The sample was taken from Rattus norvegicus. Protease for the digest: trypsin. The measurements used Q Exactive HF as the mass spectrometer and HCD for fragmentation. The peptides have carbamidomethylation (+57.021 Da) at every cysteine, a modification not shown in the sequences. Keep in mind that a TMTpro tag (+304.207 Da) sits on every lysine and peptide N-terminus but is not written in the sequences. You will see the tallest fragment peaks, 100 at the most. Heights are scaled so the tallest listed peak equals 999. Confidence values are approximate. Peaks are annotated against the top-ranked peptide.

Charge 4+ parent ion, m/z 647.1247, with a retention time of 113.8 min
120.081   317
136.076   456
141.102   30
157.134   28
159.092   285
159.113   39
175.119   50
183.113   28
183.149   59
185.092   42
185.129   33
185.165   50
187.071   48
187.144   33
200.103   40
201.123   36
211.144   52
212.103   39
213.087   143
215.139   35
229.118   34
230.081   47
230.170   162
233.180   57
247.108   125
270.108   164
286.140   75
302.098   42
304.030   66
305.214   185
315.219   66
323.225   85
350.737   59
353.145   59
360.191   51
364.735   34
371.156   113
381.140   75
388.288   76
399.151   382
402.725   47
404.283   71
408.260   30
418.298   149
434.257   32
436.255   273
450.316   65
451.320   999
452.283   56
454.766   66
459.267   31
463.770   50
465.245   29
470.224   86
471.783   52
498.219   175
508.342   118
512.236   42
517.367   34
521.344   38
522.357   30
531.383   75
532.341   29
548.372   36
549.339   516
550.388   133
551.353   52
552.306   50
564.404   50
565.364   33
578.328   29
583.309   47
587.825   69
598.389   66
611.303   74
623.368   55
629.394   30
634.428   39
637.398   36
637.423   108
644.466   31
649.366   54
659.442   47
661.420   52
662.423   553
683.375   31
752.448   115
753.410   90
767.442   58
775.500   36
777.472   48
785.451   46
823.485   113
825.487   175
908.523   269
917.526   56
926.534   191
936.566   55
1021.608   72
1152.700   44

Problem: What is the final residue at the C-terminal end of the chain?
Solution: Lysine (K)

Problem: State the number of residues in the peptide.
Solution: It has 18 residues.

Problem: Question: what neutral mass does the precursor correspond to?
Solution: 2584.470 Da = 4 × (m/z − 1.00728).

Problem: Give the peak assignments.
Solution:
m/z 451.320: y1
m/z 662.423: b3
m/z 549.339: b2
m/z 136.076: Imm-Y
m/z 399.151: int. PDGE
m/z 436.255: b1
m/z 908.523: b5-H2O
m/z 926.534: b5
m/z 305.214: whole tag
m/z 825.487: b4
m/z 498.219: int. PDGEV
m/z 270.108: int. PDG
m/z 213.087: int. PD
m/z 550.388: y2
m/z 752.448: y4
m/z 823.485: y5
m/z 637.423: y3
m/z 286.140: int. GEV
m/z 611.303: int. PDGEVI
m/z 1021.608: b6-H2O
m/z 183.149: int. LP-CO
m/z 936.566: y6
m/z 211.144: int. LP
m/z 187.071: int. GE
m/z 1152.700: b7
m/z 185.092: int. PD-CO
m/z 302.098: int. DGE
m/z 634.428: a3
m/z 521.344: a2
m/z 201.123: int. EV-CO
m/z 215.139: int. TI
m/z 229.118: int. EV
m/z 185.129: int. IA
m/z 187.144: int. TI-CO
m/z 408.260: a1
m/z 157.134: int. IA-CO

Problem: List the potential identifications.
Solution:
  MLIYTILPDGEVIADSVK (confidence 0.99)

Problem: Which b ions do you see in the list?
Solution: b1, b2, b3, b4, b5 and b7.